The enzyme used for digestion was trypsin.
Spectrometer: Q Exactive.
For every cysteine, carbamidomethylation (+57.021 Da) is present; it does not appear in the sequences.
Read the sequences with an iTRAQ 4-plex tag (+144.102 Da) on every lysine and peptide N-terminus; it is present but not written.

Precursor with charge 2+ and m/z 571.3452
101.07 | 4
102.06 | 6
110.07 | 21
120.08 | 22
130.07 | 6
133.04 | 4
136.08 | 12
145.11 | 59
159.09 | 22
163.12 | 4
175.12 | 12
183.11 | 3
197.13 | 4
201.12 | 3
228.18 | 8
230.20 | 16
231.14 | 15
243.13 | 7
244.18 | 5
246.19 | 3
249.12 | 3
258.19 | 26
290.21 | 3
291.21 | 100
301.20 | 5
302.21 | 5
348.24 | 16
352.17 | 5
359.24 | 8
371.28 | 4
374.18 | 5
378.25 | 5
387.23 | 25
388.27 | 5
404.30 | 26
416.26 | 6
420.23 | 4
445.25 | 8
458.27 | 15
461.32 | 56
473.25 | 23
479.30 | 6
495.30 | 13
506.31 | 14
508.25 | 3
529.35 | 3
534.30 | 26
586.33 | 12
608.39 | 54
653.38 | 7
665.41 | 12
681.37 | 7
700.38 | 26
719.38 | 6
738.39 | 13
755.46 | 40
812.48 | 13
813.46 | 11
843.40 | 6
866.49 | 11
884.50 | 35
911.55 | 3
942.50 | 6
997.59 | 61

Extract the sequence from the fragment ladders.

Precursor m/z 571.3452 at 2+ works out to 1140.676 Da neutral mass.

The y series is read from the C-terminus and starts from water plus a proton (19.018):
y1 291.21: +272.19 = K(+144.10)
y2 404.30: +113.09 = L/I
y3 461.32: +57.02 = G
y4 608.39: +147.07 = F
y5 755.46: +147.07 = F
y6 884.50: +129.04 = E
Last y ion to MH+: 257.18 = L/I with the terminal +144.10

Reading the b ions from the N-terminus, with a proton (1.007) as the start:
b1 258.19: +257.18 = L/I with the terminal +144.10
b2 387.23: +129.04 = E
b3 534.30: +147.07 = F
b4 681.37: +147.07 = F
b5 738.39: +57.02 = G
From the end of the b ladder to the whole peptide (MH+, less water): 385.28 = a gap (could be K(+144.10) + L/I, in either order)

Assigned peptide LEFFGLK, theoretical mass 1140.679 Da. The ladders do not distinguish L from I.

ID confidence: firm
Fragment matches: 102.06 -> imm(E), 120.08 -> imm(F), 145.11 -> tag ion, 230.20 -> a1, 258.19 -> b1, 291.21 -> y1, 352.17 -> internal FFG, 359.24 -> a2, 387.23 -> b2, 404.30 -> y2, 461.32 -> y3, 506.31 -> a3, 534.30 -> b3, 608.39 -> y4, 653.38 -> a4, 681.37 -> b4, 738.39 -> b5, 755.46 -> y5, 866.49 -> y6-H2O, 884.50 -> y6